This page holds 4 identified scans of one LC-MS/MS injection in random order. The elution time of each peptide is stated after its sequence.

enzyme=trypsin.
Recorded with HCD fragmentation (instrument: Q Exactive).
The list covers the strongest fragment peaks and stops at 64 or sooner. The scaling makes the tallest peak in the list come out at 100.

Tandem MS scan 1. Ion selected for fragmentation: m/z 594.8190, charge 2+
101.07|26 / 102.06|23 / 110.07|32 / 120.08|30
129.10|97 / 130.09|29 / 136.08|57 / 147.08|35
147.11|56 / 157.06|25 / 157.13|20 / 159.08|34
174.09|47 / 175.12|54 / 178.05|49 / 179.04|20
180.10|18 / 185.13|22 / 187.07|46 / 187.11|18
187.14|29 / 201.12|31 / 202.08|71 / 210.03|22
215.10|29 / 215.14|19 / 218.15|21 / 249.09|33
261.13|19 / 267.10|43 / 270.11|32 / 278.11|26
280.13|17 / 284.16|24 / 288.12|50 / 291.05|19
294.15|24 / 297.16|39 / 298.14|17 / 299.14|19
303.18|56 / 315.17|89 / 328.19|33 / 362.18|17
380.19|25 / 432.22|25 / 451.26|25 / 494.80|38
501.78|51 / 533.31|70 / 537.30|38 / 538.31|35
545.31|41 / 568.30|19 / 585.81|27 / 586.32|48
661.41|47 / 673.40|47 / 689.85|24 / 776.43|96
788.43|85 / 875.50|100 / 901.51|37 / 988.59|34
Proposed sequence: DATLDKIEQR - 99%
Interpreted peaks: 175.12 y1 +R; 303.18 y2 +Q; 432.22 y3 +E; 545.31 y4 +I; 673.40 y5 +K; 788.43 y6 +D; 901.51 y7 +L; 451.26 y7²⁺; 501.78 y8²⁺ +T; 537.30 y9²⁺ +A; 187.07 b2 +DA; 288.12 b3 +T; 270.11 b3-H2O; 159.08 a2; 585.81 precursor-H2O²⁺; 101.07 immonium Q; 102.06 immonium E
Retention time: 35.4 min

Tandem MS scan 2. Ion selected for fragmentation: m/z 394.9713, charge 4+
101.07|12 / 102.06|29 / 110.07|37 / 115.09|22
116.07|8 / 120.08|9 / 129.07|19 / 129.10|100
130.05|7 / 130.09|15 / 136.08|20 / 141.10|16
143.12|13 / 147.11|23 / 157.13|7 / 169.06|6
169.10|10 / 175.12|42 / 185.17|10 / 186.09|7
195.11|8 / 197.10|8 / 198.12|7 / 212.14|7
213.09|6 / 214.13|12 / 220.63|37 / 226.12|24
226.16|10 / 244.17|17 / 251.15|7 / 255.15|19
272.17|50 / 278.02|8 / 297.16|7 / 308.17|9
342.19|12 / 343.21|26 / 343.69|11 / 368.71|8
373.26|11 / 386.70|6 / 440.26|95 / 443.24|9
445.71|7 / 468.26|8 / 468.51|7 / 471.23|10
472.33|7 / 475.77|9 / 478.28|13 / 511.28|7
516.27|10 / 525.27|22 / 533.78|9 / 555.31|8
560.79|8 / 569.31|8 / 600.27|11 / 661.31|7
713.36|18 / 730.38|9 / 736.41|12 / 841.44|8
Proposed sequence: GRQEELKPQAPAPR - 99%
Interpreted peaks: 175.12 y1 +R; 272.17 y2 +P; 343.21 y3 +A; 440.26 y4 +P; 220.63 y4²⁺; 736.41 y7 +PQA; 368.71 y7²⁺; 214.13 b2 +GR; 342.19 b3 +Q; 471.23 b4 +E; 600.27 b5 +E; 713.36 b6 +L; 533.78 b9²⁺ +KPQ; 569.31 b10²⁺ +A; 255.15 y2-NH3; 197.10 b2-NH3; 525.27 b9-NH3²⁺; 560.79 b10-NH3²⁺; 141.10 int(AP-CO); 169.10 int(AP); 198.12 int(PQ-CO); 226.12 int(PQ); 226.16 int(KP); 297.16 int(PQA); 101.07 immonium Q; 102.06 immonium E
Retention time: 25.1 min

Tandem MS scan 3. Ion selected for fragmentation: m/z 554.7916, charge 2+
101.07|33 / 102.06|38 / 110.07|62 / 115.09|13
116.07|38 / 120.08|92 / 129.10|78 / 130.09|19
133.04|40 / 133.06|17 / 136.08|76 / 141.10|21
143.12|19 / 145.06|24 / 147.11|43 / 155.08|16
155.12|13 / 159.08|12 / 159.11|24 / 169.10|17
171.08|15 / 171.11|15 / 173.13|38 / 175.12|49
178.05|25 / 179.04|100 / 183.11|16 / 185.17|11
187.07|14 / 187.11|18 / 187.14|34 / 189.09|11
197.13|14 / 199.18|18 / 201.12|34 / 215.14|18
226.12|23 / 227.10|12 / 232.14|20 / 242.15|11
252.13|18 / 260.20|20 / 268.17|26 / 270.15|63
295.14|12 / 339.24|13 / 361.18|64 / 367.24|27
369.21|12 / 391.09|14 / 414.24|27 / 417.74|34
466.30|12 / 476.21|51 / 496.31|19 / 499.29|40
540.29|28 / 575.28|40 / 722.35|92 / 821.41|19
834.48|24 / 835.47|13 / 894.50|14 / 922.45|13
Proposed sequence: VSTVFVN(deam)EGR - 99%
Interpreted peaks: 175.12 y1 +R; 232.14 y2 +G; 361.18 y3 +E; 476.21 y4 +N(deam); 575.28 y5 +V; 722.35 y6 +F; 821.41 y7 +V; 922.45 y8 +T; 187.11 b2 +VS; 169.10 b2-H2O; 270.15 b3-H2O; 369.21 b4-H2O; 159.11 a2; 102.06 immonium E; 120.08 immonium F
Retention time: 40.9 min

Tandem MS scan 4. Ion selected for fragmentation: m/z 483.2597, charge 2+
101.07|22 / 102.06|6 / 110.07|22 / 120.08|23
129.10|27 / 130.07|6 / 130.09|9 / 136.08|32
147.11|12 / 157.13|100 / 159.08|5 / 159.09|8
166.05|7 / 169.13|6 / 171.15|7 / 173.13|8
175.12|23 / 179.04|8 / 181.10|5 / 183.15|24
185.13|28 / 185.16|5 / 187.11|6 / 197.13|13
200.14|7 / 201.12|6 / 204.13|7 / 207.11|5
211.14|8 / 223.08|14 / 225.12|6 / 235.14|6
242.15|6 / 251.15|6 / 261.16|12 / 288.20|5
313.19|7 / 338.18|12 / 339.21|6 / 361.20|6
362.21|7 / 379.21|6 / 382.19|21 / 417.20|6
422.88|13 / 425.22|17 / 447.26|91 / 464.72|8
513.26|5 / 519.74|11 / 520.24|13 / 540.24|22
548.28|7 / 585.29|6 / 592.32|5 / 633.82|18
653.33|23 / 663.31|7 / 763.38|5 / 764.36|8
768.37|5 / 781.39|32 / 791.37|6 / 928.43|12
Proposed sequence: AIQLDSYR - 99%
Interpreted peaks: 175.12 y1 +R; 338.18 y2 +Y; 425.22 y3 +S; 540.24 y4 +D; 653.33 y5 +L; 781.39 y6 +Q; 185.13 b2 +AI; 313.19 b3 +Q; 763.38 y6-H2O; 764.36 y6-NH3; 382.19 y6-H2O²⁺; 157.13 a2; 101.07 immonium Q; 136.08 immonium Y
Retention time: 41.6 min